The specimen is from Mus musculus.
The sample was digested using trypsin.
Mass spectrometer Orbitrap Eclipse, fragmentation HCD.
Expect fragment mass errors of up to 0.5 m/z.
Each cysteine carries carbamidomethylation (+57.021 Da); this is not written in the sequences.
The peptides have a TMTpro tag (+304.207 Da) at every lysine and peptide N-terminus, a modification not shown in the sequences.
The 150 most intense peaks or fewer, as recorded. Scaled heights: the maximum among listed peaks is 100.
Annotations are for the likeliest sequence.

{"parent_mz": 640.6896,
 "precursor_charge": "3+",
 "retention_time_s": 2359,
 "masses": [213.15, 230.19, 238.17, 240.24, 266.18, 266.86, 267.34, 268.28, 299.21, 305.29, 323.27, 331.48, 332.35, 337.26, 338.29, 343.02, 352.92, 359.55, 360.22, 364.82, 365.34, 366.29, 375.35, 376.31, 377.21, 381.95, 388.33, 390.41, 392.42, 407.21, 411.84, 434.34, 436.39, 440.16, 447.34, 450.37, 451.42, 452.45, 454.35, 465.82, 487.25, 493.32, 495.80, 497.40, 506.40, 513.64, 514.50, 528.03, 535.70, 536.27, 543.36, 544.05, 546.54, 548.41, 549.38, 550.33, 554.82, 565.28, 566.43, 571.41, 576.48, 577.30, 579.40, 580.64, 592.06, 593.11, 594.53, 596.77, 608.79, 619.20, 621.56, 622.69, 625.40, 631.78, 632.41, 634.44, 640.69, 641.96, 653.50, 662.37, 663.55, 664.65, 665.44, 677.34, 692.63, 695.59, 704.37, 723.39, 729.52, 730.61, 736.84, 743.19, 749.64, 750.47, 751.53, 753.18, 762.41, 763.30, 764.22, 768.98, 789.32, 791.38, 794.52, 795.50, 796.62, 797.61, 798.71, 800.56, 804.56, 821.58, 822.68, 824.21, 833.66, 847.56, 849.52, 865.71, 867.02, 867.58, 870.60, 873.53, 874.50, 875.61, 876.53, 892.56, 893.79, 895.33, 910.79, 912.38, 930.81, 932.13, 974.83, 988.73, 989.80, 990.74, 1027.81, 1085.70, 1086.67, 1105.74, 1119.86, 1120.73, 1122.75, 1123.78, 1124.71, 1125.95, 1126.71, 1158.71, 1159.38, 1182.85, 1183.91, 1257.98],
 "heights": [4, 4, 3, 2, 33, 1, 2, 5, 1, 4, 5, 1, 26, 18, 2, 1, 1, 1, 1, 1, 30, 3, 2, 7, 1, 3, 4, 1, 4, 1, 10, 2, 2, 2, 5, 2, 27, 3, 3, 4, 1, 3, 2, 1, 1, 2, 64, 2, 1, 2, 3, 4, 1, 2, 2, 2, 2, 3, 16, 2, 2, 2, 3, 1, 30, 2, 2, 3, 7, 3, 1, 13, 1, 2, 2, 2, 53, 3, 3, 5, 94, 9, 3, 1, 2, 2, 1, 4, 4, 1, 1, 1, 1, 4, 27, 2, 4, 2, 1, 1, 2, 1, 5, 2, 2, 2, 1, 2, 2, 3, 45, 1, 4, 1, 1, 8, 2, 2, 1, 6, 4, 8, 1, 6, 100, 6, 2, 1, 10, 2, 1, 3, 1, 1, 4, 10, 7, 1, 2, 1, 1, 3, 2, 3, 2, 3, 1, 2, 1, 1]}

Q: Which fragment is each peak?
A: 451.42 = y1 +K, 566.43 = y2 +D, 663.55 = y3 +P, 332.35 = y3++, 833.66 = y5 +AV, 930.81 = y6 +P, 1027.81 = y7 +P, 514.50 = y7++, 392.42 = b1 +S, 622.69 = b3 +TE, 751.53 = b4 +E, 822.68 = b5 +A, 411.84 = b5++, 893.79 = b6 +A, 1158.71 = b9 +PPA, 804.56 = b5-H2O, 594.53 = a3, 452.45 = y1 iso1, 664.65 = y3 iso1

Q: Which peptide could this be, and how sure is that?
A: STEEAAPPAVPDK 99%

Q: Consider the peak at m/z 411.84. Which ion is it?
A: Assignment for m/z 411.84: b5++, i.e. the first 5 residues (STEEA), charge 2+.

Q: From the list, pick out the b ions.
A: b1, b3, b4, b5, b6 and b9.

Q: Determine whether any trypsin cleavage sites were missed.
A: No missed sites.